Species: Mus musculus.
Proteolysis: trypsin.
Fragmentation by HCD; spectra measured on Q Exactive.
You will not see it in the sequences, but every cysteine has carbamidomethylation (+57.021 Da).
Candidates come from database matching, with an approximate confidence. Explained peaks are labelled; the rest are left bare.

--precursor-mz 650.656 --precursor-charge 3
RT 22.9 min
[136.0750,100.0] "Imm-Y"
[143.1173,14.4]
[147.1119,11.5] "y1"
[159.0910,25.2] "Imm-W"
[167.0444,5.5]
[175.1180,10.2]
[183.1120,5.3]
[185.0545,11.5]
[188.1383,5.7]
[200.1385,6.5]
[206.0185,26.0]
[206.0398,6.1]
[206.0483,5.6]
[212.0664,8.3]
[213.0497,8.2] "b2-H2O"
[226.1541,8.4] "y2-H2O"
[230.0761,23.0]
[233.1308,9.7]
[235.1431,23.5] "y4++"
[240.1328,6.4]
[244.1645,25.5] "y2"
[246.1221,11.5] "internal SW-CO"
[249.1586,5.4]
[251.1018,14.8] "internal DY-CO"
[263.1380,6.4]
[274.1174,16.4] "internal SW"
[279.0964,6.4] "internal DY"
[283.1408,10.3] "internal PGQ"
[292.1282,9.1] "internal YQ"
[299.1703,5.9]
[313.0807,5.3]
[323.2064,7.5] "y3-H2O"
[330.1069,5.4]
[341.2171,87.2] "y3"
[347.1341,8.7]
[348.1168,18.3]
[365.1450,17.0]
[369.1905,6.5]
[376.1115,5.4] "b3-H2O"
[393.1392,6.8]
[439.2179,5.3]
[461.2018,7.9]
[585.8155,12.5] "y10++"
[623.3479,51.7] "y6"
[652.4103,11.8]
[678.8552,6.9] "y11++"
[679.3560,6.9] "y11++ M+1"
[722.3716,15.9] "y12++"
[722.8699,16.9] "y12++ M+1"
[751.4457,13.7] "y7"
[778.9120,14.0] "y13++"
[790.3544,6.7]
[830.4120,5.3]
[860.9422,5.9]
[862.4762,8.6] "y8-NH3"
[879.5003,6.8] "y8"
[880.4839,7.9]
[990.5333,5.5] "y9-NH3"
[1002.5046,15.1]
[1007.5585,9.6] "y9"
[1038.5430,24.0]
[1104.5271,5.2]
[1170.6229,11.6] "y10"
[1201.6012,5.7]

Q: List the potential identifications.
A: DDYLSWYQQKPGQPPK (confidence 90%)

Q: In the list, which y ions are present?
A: y1, y2, y3, y4, y6, y7, y8, y9, y10, y11, y12 and y13.

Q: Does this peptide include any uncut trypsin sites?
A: Zero missed sites.

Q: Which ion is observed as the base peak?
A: The ion observed at m/z 136.0750 is Imm-Y. It represents the immonium ion of tyrosine.

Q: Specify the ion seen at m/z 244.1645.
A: The ion y2 accounts for m/z 244.1645: the last 2 residues (PK), charge 1+.